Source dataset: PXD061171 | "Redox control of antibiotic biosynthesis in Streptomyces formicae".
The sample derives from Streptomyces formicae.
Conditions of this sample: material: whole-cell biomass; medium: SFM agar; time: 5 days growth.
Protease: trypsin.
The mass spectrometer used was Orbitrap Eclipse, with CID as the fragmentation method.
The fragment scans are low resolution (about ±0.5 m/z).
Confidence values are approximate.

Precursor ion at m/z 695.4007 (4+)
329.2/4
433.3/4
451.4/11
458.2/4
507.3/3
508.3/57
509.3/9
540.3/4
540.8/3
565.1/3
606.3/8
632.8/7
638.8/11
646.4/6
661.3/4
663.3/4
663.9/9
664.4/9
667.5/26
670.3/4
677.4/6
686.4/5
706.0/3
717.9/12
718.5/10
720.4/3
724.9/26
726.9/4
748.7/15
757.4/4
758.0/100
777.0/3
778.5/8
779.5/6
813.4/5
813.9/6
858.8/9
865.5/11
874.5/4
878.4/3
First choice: (+304.21)-GIFGVSPFETIDK(+304.21)DGVGK(+304.21) (high)
Molecular formula: C109[13C]21H207N23[15N]6O36
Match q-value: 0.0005
From protein: Pyruvate, phosphate dikinase (KY5_2558, A0A291Q7S1)
Organism: Streptomyces formicae
Neutral mass: 2777.574 Da
Peak labels:
- y_1+, 451.4
- y_2+, 508.3
- y_2+ isotope, 509.3
- y_12+++, 638.8
- y_7++, 663.9
- y_4+, 664.4
- b_10++, 670.3
- b_11-H2O++, 717.9
- b_11++, 726.9
- b_5+, 778.5
- b_6+, 865.5